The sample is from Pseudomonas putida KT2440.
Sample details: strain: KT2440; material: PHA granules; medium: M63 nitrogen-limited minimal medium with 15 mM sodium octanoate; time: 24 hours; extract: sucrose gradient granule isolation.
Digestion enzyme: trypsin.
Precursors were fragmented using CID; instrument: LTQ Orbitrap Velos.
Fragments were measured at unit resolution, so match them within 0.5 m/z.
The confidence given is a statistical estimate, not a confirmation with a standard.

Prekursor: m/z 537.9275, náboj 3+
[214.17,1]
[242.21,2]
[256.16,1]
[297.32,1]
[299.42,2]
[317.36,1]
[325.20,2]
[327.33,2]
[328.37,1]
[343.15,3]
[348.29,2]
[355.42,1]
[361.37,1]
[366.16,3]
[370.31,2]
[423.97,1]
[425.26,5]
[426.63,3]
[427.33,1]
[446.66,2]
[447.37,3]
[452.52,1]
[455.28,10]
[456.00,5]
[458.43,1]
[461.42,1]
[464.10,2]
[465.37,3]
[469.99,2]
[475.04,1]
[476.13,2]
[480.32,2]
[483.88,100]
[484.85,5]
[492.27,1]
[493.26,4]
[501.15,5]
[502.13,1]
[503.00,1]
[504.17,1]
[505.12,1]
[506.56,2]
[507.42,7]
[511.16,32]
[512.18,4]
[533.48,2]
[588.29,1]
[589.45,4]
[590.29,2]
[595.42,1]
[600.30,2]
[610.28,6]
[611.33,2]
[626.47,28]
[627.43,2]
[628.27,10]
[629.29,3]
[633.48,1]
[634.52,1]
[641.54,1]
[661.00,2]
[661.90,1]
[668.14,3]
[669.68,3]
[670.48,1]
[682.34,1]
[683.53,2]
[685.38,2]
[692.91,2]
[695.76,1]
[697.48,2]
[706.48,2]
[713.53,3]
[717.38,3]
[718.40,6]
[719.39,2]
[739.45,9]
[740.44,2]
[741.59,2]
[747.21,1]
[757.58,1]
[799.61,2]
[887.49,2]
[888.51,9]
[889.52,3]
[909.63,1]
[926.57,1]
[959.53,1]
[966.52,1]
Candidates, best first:
1) EGSSWVGGIEK[Carbamidomethyl]YSR | 0.75
2) EGSSWVGGIE[Carbamidomethyl]KYSR | 0.10
These differ only in where the modification sits.
From protein: Polyhydroxyalkanoate granule-associated protein GA2 (PP_5007, Q88D21) | Location: 10-23 | Neutral mass: 1610.761 Da
Ions assigned (best match): 425.26 = y3+, 610.28 = y4+, 739.45 = y5+, 455.28 = y7++, 483.88 = y8++, 533.48 = y9++, 626.47 = y10++, 713.53 = y12++, 628.27 = b6-H2O+, 611.33 = y4+ iso1, 629.29 = b6-H2O+ iso1, 740.44 = y5+ iso1